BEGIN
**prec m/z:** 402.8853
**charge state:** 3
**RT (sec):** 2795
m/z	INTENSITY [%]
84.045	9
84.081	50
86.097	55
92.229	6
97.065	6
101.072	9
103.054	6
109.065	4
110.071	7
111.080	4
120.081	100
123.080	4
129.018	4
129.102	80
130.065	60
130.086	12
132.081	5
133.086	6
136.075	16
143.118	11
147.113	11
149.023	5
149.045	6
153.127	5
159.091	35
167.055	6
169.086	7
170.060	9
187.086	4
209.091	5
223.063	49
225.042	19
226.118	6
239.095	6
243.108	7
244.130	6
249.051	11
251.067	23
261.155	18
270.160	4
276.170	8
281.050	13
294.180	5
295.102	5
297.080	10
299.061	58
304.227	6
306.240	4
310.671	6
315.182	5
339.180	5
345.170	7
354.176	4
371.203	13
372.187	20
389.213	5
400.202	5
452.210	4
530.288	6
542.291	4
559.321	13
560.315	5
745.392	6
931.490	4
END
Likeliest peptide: FKWWGLQNK
Match confidence: near certain, 99%
Also possible: n/a
Calculated monoisotopic mass: 1205.6346 Da
Error: -0.4 ppm
Explained intensity: 51%
Backbone bonds with an ion: 7 of 8
Protein match: Phosphatidylinositol transfer protein alpha isoform (PITPNA, A0A8C0RWE6)
Species: Canis lupus
Order not fixed by the main ion series: G5-L6
Identified fragments:
120.081: imm F
129.102: y1-H2O+
86.097: imm L/I
84.081: imm K-NH3
159.091: imm W
372.187: y3-NH3+
261.155: y2+
559.321: y5+
371.203: y3-H2O+
130.086: y1-NH3+
147.113: y1+
101.072: imm Q
84.045: imm Q-NH3
276.170: b2+
530.288: y8++
244.130: y2-NH3+
745.392: y6+
389.213: y3+
542.291: y5-NH3+
931.490: y7+

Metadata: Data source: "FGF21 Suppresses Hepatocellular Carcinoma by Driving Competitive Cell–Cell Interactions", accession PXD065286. The origin of the sample is Canis lupus familiaris. The sample: strain: MDCK; material: cells; genotype: FLAG-tagged ASK1 stable expression with tetracycline-inducible Scrib shRNA; extract: biotin switch, anti-FLAG immunoprecipitation of ASK1, trypsin digest. The peptides come from proteins digested with trypsin. Spectra were acquired on Q Exactive.